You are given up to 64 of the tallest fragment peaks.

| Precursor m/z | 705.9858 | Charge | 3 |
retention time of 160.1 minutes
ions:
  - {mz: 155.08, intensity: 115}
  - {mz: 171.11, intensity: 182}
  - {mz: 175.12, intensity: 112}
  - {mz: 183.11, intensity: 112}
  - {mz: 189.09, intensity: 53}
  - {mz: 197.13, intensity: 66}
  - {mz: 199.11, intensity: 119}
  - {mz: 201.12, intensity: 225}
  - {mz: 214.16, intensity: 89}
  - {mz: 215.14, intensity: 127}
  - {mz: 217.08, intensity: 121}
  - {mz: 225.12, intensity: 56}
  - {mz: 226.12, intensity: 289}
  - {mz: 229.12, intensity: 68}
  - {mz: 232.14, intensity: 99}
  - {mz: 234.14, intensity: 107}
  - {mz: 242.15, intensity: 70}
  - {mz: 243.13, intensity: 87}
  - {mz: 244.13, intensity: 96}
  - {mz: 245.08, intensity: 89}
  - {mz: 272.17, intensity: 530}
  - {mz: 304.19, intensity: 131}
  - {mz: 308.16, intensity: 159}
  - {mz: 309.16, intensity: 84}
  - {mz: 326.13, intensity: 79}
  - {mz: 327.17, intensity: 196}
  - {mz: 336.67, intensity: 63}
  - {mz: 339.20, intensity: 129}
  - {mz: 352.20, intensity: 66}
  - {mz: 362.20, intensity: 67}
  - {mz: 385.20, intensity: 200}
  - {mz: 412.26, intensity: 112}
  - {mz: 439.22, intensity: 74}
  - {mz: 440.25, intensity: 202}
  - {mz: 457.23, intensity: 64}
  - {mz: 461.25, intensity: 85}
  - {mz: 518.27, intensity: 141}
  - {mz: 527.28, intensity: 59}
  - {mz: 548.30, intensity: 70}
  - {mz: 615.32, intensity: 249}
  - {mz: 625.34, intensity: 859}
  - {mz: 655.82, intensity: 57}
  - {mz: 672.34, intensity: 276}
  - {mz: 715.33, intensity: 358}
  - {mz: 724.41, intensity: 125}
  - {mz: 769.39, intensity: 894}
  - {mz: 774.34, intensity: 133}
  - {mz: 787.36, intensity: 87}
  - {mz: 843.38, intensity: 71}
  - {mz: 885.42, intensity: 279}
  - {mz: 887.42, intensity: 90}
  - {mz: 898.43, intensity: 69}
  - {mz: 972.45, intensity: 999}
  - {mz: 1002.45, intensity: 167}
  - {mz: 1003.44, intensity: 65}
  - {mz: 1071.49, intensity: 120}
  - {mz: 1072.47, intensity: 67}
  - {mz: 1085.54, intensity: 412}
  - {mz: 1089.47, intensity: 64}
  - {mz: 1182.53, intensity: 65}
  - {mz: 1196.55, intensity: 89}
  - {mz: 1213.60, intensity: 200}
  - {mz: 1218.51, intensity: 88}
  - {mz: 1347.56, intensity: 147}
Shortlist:
  TLHGYSDLDSEEPGPGGAASR (highly likely)
Mods: none
Molecular formula: C88H134N26O35
Monoisotopic mass: 2114.9505 Da
Share of listed intensity explained: 31%
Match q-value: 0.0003
Neutral mass: 2114.936 Da
Order not fixed by the main ion series: T1-L2, G4-D7, G17-S20
Fragment ions: {"y1": 175.12, "y5": 461.25, "y6": 518.27, "y7": 615.32, "y7 2+": 308.16, "y8": 672.34, "y8 2+": 336.67, "y9": 769.39, "y9 2+": 385.20, "y10": 898.43, "b2": 215.14, "b3": 352.20, "b7": 774.34, "b8": 887.42, "b9": 1002.45, "b10": 1089.47, "b11": 1218.51, "b12": 1347.56, "b2-H2O": 197.13, "b10-H2O": 1071.49, "internal PGPG": 309.16}

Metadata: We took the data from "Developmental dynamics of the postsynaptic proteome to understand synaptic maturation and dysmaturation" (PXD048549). The study covers Callithrix jacchus and Mus musculus. Protease used: trypsin. Fragmentation by HCD; spectra measured on Q Exactive HF-X.